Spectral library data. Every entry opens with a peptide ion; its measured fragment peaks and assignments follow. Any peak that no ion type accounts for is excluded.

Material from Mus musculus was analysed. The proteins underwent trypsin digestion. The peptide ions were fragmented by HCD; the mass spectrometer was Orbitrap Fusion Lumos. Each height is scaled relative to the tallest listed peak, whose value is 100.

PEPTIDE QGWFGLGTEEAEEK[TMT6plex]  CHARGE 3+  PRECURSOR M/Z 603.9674
376.276	100 (y1);
505.318	87 (y2);
634.360	72 (y3);
705.398	46 (y4);
120.081	38 (immonium F);
230.170	35 (whole tag);
487.307	21 (y2-H2O);
159.091	20 (immonium W);
559.230	18 (b5-NH3);
372.166	18 (b3);
834.439	17 (y5);
616.350	17 (y3-H2O);
241.082	14 (internal-EE-H2O);
173.092	12 (internal-EA-CO);
259.092	11 (internal-EE);
201.087	10 (internal-EA);
816.431	10 (y5-H2O);
231.097	9 (internal-TE);
141.066	9 (internal-GT-H2O);
213.087	9 (internal-TE-H2O);
355.140	8 (b3-NH3);
576.256	8 (b5);
829.396	8 (b8-H2O);
558.245	8 (b5-H2O);
354.156	7 (b3-H2O);
502.209	7 (b4-NH3);
687.386	7 (y4-H2O);
671.329	6 (b6-H2O);
519.235	6 (b4);
186.087	6 (b2);
689.339	6 (b6);
728.352	6 (b7-H2O);
244.157	6 (y2-H2O++);
168.077	5 (b2-H2O);
501.225	5 (b4-H2O);
661.346	4 (a6);
159.076	4 (internal-GT);
244.108	4 (internal-GW);
746.358	4 (b7);
958.436	4 (b9-H2O)
Reliability: 99%

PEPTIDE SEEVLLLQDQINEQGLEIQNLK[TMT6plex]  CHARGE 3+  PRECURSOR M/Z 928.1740
376.276	100 (y1);
731.461	50 (y4);
346.125	47 (b3);
230.170	47 (whole tag);
603.403	44 (y3);
489.360	35 (y2);
973.590	31 (y6);
217.082	24 (b2);
844.545	24 (y5);
1143.694	23 (y8);
445.193	22 (b4);
558.279	20 (b5);
372.152	16 (internal-QDQ);
357.177	15 (internal-LQD);
540.266	14 (b5-H2O);
714.436	13 (y4-NH3);
653.351	11 (b6-H2O);
189.087	11 (a2);
1254.727	9 (y9-NH3);
784.445	9 (b7)
Reliability: 99%